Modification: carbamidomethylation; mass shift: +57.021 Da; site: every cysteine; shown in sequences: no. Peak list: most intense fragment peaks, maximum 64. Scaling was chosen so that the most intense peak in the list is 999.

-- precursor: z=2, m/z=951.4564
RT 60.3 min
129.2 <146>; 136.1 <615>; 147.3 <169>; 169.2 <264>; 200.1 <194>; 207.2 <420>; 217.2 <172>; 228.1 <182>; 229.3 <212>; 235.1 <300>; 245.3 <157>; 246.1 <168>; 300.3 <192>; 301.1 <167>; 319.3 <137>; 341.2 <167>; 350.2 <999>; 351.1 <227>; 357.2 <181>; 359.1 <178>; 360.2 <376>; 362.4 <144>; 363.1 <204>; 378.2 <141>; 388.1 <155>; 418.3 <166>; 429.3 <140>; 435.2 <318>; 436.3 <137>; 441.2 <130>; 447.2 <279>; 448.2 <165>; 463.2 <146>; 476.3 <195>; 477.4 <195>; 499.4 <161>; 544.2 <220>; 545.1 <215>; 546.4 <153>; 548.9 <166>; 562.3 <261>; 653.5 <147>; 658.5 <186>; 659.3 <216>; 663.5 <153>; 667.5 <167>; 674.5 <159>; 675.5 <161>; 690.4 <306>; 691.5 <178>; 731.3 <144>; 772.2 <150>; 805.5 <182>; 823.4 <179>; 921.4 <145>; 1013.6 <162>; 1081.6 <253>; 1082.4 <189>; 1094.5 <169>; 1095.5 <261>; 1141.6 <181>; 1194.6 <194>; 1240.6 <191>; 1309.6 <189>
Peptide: YADLMNILYDKDHYK
ID confidence: near certain, 99%
Mods: none; Molecular formula: C87H128N20O26S; Share of listed intensity explained: 35%; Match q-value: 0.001; Taxon: Homo sapiens; Specificity: one end was not made by the enzyme; Order taken from the database: Y1-A2, M5-N6, L8-Y9, H13-Y14
Fragment ions:
147.3 → y1
447.2 → y3
562.3 → y4
690.4 → y5
805.5 → y6
1081.6 → y8
1194.6 → y9
235.1 → b2
350.2 → b3
463.2 → b4
129.2 → y1-18
429.3 → y3-18
207.2 → a2
435.2 → a4
351.1 → b3 isotope
691.5 → y5 isotope
1082.4 → y8 isotope

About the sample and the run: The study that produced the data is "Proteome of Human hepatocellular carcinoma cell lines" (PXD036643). The biological source of the sample is Homo sapiens. Sample conditions: run type: fraction series; strain: HCCLM3; material: cultured cells; health: hepatocellular carcinoma; medium: DMEM with 10% fetal bovine serum; extract: whole-cell lysate tryptic peptides, high-pH reversed-phase fractionated; fraction: 6. Protease for the digest: trypsin. For these measurements the instrument was Q Exactive HF and fragmentation was done by HCD. The fragment scans are low resolution (about ±0.5 m/z).